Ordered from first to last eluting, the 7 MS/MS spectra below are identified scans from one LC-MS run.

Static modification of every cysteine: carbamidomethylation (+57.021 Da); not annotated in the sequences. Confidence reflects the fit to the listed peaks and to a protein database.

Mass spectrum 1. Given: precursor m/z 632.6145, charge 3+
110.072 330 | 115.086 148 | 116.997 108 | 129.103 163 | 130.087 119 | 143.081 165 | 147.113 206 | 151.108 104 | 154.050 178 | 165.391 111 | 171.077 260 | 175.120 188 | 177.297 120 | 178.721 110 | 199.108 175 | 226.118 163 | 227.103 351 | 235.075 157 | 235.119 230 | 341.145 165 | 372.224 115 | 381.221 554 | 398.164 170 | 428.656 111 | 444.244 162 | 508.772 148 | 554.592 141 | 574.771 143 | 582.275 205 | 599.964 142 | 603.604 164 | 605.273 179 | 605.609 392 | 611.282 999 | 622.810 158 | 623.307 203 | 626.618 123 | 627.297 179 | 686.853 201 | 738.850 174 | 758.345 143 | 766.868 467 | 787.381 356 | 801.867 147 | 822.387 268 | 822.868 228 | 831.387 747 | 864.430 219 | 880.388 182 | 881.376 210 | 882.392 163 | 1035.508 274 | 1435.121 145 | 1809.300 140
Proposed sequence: SM(ox)ECNLEEARAERER - good
Formula: C72H122N26O30S2 | Error: -2.4 ppm | Protein match: Homer protein homolog 3 (Homer3, Q99JP6) | Neutral mass: 1894.822 Da
Assignments: 171.08 = b2-64; 175.12 = y1; 235.08 = b2; 444.24 = y7(2+); 508.77 = y8(2+); 554.59 = y13(3+); 603.60 = y14(3+); 611.28 = parent-64(3+); 626.62 = parent-18(3+); 686.85 = y11(2+); 758.35 = y12-17(2+); 766.87 = y12(2+); 822.39 = y13-18(2+); 822.87 = y13-17(2+); 831.39 = y13(2+)

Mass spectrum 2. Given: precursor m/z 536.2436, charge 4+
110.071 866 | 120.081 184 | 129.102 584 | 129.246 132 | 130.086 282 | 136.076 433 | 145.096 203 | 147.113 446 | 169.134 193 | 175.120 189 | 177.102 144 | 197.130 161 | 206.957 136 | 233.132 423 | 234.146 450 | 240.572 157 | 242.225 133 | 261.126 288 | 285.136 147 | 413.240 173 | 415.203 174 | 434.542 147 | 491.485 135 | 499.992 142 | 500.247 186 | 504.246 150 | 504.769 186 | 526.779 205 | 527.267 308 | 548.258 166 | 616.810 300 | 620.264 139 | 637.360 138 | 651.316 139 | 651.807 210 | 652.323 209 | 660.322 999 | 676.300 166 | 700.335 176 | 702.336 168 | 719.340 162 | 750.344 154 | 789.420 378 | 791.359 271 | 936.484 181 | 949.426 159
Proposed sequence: M(ox)LTAQDM(ox)SYDEARNLHSK - good
Formula: C87H140N26O33S2 | Error: -3.0 ppm | Neutral mass: 2140.945 Da
Assignments: 110.07 = Imm-H; 129.10 = y1-18; 130.09 = y1-17; 136.08 = Imm-Y; 147.11 = y1; 177.10 = y3-18(2+); 197.13 = b2-64; 233.13 = a2; 234.15 = y2; 261.13 = b2; 413.24 = y7(2+); 415.20 = b4-18; 616.81 = y10(2+); 651.32 = y11-18(2+); 651.81 = y11-17(2+); 660.32 = y11(2+); 676.30 = b6; 791.36 = y13(2+)

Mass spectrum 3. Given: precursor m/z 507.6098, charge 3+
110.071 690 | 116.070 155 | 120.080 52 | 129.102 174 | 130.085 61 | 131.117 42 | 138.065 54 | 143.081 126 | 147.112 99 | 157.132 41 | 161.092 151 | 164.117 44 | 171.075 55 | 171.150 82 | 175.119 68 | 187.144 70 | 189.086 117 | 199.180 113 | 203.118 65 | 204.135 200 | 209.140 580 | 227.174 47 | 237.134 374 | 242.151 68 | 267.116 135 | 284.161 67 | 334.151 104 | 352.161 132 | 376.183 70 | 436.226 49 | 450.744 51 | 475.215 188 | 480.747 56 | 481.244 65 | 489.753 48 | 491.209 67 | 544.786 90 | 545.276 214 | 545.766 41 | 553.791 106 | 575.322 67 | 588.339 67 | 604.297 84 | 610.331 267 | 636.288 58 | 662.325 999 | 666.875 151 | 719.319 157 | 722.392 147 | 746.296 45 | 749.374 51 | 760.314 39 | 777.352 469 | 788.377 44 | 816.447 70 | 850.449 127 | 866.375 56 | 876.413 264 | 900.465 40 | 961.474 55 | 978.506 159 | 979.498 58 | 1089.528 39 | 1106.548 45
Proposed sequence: STILQQQFNRTGK - firm
Formula: C65H109N21O21 | Error: -2.0 ppm | Neutral mass: 1519.808 Da
Assignments: 120.08 = Imm-F; 129.10 = y1-18; 130.09 = y1-17; 147.11 = y1; 161.09 = a2; 171.08 = b2-18; 189.09 = b2; 204.14 = y2; 284.16 = b3-18; 480.75 = y8-18(2+); 481.24 = y8-17(2+); 489.75 = y8(2+); 544.79 = y9-18(2+); 545.28 = y9-17(2+); 553.79 = y9(2+); 575.32 = y5; 610.33 = y10(2+); 666.88 = y11(2+); 722.39 = y6; 850.45 = y7; 961.47 = y8-17; 978.51 = y8; 1089.53 = y9-17; 1106.55 = y9

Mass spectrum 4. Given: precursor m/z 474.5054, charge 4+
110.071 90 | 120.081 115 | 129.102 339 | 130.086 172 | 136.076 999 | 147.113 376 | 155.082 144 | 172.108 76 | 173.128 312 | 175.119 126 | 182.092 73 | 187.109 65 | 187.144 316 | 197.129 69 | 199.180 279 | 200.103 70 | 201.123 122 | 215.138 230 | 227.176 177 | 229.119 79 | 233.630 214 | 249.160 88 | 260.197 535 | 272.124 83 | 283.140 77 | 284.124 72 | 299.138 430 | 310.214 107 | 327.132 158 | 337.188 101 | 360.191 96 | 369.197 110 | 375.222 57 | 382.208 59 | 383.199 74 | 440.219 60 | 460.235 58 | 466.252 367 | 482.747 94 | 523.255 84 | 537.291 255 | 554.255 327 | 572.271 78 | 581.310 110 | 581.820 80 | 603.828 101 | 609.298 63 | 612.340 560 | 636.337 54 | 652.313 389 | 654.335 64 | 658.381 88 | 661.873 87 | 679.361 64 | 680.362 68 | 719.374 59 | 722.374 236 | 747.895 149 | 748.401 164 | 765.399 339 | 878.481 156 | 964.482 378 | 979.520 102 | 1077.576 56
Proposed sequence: (pyro)-QATVGDVNTDRPGLLDLK - good
Formula: C81H135N23O29 | Error: +6.8 ppm | Protein match: Acyl-CoA-binding protein (Dbi, P31786) | Neutral mass: 1893.992 Da
Assignments: 129.10 = y1-18; 130.09 = y1-17; 147.11 = y1; 155.08 = a2; 260.20 = y2; 272.12 = internal VGD; 284.12 = b3; 375.22 = y3; 440.22 = b5; 612.34 = y11-18(2+); 661.87 = y12-18(2+); 747.90 = y14-18(2+); 748.40 = y14-17(2+)
Likely co-fragmented peptide: YYITIIDAPGHR, 3+, precursor 473.59. Ions: 175.12 = y1; 327.13 = b2; 369.20 = y3; 466.25 = y4; 537.29 = y5; 652.31 = y6; 765.40 = y7; 878.48 = y8

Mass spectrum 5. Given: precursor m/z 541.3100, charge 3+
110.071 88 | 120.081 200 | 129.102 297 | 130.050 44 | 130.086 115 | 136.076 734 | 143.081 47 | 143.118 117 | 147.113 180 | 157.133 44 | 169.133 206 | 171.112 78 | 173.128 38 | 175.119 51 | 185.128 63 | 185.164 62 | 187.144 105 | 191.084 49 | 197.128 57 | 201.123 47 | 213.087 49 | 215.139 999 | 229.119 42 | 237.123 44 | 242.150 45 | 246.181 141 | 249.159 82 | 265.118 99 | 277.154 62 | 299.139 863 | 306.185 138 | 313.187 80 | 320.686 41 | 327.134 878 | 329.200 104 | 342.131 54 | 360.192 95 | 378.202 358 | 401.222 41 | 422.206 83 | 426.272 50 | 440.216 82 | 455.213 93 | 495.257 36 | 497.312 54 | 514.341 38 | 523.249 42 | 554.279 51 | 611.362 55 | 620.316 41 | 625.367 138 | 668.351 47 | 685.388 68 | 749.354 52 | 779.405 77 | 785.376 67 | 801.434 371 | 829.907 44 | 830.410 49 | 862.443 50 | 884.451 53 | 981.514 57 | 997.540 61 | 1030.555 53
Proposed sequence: LALQAQPVPDELVTK - good
Formula: C73H124N18O23 | Error: -0.3 ppm | Neutral mass: 1620.908 Da
Assignments: 129.10 = y1-18; 130.09 = y1-17; 147.11 = y1; 157.13 = a2; 185.13 = b2; 401.22 = y7(2+); 426.27 = b4; 497.31 = b5; 625.37 = b6; 801.43 = y7

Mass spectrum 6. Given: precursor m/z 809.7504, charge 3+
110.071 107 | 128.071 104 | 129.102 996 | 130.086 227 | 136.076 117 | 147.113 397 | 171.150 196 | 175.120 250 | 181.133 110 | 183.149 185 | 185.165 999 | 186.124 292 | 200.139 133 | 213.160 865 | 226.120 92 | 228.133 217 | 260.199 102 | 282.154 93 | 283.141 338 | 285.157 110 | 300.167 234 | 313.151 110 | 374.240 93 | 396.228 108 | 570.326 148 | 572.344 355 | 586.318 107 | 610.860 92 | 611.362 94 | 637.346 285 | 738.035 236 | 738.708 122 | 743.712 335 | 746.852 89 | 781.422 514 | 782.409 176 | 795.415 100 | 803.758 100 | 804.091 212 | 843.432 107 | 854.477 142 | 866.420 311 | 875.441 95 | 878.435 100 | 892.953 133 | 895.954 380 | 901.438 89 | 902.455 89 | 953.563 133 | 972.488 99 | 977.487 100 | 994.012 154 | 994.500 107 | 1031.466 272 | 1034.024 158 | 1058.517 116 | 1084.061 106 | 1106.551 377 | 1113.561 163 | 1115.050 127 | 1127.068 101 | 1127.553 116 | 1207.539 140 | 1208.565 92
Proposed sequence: VVPQIRIEREPEDNDYLWR - good
Formula: C108H167N31O33 | Error: -2.0 ppm | Protein match: Anion exchange protein (Slc4a4, E9Q8N8) | Neutral mass: 2426.229 Da
Assignments: 136.08 = Imm-Y; 171.15 = a2; 175.12 = y1; 181.13 = b2-18; 610.86 = b10(2+); 611.36 = b10(2+) 13C; 637.35 = y4; 743.71 = y17(3+); 746.85 = y11(2+); 781.42 = b13(2+); 803.76 = parent-18(3+); 804.09 = parent-18(3+) 13C; 866.42 = y6; 895.95 = b15(2+); 977.49 = b16(2+); 1034.02 = b17(2+); 1106.55 = y17-17(2+); 1115.05 = y17(2+); 1127.07 = b18(2+); 1207.54 = y9

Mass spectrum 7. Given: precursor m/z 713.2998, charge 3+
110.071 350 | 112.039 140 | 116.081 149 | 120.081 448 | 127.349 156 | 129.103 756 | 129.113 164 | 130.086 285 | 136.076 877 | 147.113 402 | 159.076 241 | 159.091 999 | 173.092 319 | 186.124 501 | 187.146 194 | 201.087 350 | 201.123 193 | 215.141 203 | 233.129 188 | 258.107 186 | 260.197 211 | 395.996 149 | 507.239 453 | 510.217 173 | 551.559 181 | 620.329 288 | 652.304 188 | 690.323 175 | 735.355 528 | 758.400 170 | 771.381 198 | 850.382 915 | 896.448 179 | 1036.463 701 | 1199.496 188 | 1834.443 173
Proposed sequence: AEYEFDSPYWDDISDSAK - good
Formula: C96H128N20O36 | Error: -1.1 ppm | Neutral mass: 2136.878 Da
Assignments: 120.08 = Imm-F; 129.10 = y1-18; 130.09 = y1-17; 136.08 = Imm-Y; 147.11 = y1; 159.08 = internal SA; 159.09 = Imm-W; 173.09 = a2; 201.09 = b2; 201.12 = y2-17; 507.24 = y5; 510.22 = y9-17(2+); 620.33 = y6; 735.36 = y7; 850.38 = y8; 1036.46 = y9

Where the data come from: The study covers Homo sapiens and Mus musculus. The study asks what sacsin, the protein lost in the neurodegenerative ataxia ARSACS, does in neurons. Endogenous sacsin was immunoprecipitated from SH-SY5Y cells differentiated into neurons, with SACS knockout cells as the negative control, to find its interactors. Label-free proteomics compared cerebella of 5-month-old Sacs knockout and wild-type mice (3 each, each injected twice). Sample conditions: strain: C57BL/6; material: cerebellum; genotype: Sacs knockout; extract: whole tissue lysate (8 M urea); method: Orbitrap Exploris 480. Peptides were produced with trypsin as the protease. Fragmentation type: HCD.